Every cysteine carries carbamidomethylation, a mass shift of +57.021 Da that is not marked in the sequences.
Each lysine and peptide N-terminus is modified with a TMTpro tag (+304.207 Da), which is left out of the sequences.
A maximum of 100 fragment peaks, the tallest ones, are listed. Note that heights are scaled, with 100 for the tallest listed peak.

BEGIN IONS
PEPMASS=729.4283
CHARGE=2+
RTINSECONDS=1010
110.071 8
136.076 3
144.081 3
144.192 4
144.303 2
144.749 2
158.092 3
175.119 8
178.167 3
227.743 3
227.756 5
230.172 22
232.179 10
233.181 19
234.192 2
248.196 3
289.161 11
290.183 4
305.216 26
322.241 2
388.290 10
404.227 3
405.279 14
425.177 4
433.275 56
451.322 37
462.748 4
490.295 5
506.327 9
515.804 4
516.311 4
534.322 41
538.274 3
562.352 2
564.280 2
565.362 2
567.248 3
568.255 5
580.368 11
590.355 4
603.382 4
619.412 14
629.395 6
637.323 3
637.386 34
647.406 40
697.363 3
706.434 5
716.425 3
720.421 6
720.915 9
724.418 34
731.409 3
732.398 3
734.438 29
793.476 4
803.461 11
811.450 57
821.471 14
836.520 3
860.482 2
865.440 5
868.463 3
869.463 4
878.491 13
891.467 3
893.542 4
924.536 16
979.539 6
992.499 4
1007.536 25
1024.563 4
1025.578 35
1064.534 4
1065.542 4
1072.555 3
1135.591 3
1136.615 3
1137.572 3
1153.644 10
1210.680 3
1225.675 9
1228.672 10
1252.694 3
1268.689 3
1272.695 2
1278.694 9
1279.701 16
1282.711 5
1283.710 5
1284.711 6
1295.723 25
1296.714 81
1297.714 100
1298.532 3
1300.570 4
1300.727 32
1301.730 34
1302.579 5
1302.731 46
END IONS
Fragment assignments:
| m/z | ion |
|---|---|
| 451.322 | y1 +K |
| 580.368 | y2 +E |
| 637.386 | y3 +G |
| 724.418 | y4 +S |
| 811.450 | y5 +S |
| 924.536 | y6 +L |
| 1025.578 | y7 +T |
| 433.275 | b1 +Q |
| 534.322 | b2 +T |
| 647.406 | b3 +L |
| 734.438 | b4 +S |
| 821.471 | b5 +S |
| 878.491 | b6 +G |
| 1007.536 | b7 +E |
| 562.352 | y2-H2O |
| 516.311 | b2-H2O |
| 629.395 | b3-H2O |
| 716.425 | b4-H2O |
| 803.461 | b5-H2O |
| 860.482 | b6-H2O |
| 405.279 | a1 |
| 506.327 | a2 |
| 619.412 | a3 |
| 793.476 | a5 |
| 979.539 | a7 |
| 720.421 | precursor-H2O++ |
| 720.915 | precursor-NH3++ |
| 305.216 | intact tag |
Putative peptide: QTLSSGEK
Match probability: 0.99
Also possible: none
Formula: C50[13C]14H110N12[15N]4O21
Precursor mass error: +2.6 ppm
Matched intensity: 46%
Cleavages seen: 7 of 7
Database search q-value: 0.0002
Protein: Gigaxonin (GAN, Q9H2C0)
Position in protein: 339-346
Species: Homo sapiens
Measured neutral mass: 1456.842 Da

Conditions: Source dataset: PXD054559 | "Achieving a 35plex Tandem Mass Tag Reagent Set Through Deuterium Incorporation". Species: Homo sapiens. Experimental condition: material: cells. The sample was digested using trypsin. Ions fragmented via HCD.